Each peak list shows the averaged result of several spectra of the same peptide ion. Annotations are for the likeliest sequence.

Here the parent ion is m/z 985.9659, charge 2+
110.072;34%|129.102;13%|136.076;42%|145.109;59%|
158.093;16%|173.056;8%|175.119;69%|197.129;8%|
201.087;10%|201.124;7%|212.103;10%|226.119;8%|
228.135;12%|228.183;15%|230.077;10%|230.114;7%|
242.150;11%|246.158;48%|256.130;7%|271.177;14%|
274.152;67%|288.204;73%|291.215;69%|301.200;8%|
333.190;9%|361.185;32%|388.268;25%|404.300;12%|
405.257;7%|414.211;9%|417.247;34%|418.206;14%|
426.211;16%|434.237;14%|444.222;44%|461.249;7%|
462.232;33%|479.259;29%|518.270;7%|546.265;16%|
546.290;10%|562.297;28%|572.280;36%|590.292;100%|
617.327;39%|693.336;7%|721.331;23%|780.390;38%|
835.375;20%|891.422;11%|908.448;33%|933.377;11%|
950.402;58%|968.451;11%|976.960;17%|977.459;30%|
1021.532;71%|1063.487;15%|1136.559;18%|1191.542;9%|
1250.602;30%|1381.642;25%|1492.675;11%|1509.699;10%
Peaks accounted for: 136.076 immonium Y | 145.109 intact tag | 158.093 y1-NH3 | 175.119 y1 | 201.087 internal-AE | 212.103 internal-TQ-H2O | 230.077 internal-ND | 230.114 internal-TQ | 242.150 internal-IQ | 246.158 a1 | 271.177 y2-NH3 | 274.152 b1 | 288.204 y2 | 333.190 a2 | 361.185 b2 | 417.247 y3 | 434.237 a3 | 444.222 b3-H2O | 462.232 b3 | 546.290 y4 | 562.297 a4 | 572.280 b4-H2O | 590.292 b4 | 617.327 y5 | 693.336 a5 | 721.331 b5 | 780.390 y6 | 835.375 b6 | 891.422 y7-NH3 | 908.448 y7 | 933.377 b7-NH3 | 950.402 b7 | 976.960 parent-H2O++ | 977.459 parent-NH3++ | 1021.532 y8 | 1063.487 b8 | 1136.559 y9 | 1191.542 b9 | 1250.602 y10 | 1381.642 y11 | 1492.675 y12-NH3 | 1509.699 y12
Sequences that fit: {"[+144.1021]-ESTQMNDIQYAEELR": 0.99}
Mods: an iTRAQ 4-plex tag on the N-terminus | Chemical formula: C79[13C]3H131N22[15N]O31S | Explained intensity: 79% | Stretches of unproven order: none

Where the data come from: Material from Plasmodium falciparum was analysed. How were the ions fragmented? By HCD.